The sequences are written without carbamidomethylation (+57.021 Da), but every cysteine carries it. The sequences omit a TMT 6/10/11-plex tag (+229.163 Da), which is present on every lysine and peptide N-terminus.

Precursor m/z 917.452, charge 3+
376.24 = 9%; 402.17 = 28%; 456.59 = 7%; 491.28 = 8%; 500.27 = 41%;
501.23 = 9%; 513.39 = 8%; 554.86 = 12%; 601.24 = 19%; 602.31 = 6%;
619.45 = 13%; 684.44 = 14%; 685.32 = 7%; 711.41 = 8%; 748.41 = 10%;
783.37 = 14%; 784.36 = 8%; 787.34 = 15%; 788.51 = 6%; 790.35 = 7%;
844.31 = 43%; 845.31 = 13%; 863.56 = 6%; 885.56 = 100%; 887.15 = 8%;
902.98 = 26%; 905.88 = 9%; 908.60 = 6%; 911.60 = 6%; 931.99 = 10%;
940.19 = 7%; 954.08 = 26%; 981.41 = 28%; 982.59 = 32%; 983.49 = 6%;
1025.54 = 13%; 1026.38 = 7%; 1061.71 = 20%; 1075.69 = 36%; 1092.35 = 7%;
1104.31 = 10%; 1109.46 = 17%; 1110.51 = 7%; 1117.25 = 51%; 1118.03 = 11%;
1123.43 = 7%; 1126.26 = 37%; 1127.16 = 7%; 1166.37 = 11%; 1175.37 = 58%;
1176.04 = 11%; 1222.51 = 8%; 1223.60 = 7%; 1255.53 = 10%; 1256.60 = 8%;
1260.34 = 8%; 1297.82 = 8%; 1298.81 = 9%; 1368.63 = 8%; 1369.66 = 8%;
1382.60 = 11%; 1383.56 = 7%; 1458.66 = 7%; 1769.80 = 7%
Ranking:
1. GDPANVEITELCIQHGWTPGNGR (very strong, 99%)
Calculated monoisotopic mass: 2749.3445 Da
Share of listed intensity explained: 75%
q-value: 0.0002
Protein match: Nitric oxide synthase 3 (NOS3, P29474)
Location: 263-285
Peak identities: 500.27 [y5] | 601.24 [y6] | 787.34 [y7] | 844.31 [y8] | 981.41 [y9] | 491.28 [y9++] | 1109.46 [y10] | 1222.51 [y11] | 1382.60 [y12] | 748.41 [y13++] | 863.56 [y15++] | 1175.37 [y21++] | 402.17 [b2] | 684.44 [b5] | 783.37 [b6] | 1025.54 [b8] | 513.39 [b8++] | 1255.53 [b10] | 1368.63 [b11] | 1769.80 [b14] | 885.56 [b14++] | 954.08 [b15++] | 982.59 [b16++] | 1075.69 [b17++] | 1260.34 [b21++] | 1117.25 [b18-H2O++] | 1126.26 [b18++ or y20++] | 501.23 [y5 M+1] | 602.31 [y6 M+1] | 685.32 [b5 M+1] | 784.36 [b6 M+1] | 788.51 [y7 M+1] | 845.31 [y8 M+1] | 1026.38 [b8 M+1] | 1110.51 [y10 M+1] | 1256.60 [b10 M+1] | 1369.66 [b11 M+1] | 1383.56 [y12 M+1]

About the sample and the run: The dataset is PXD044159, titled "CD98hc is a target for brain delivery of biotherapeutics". Taxon: Homo sapiens. Digest: trypsin. Spectra were recorded on Orbitrap Fusion using CID fragmentation. The fragment scans are low resolution (about ±0.5 m/z).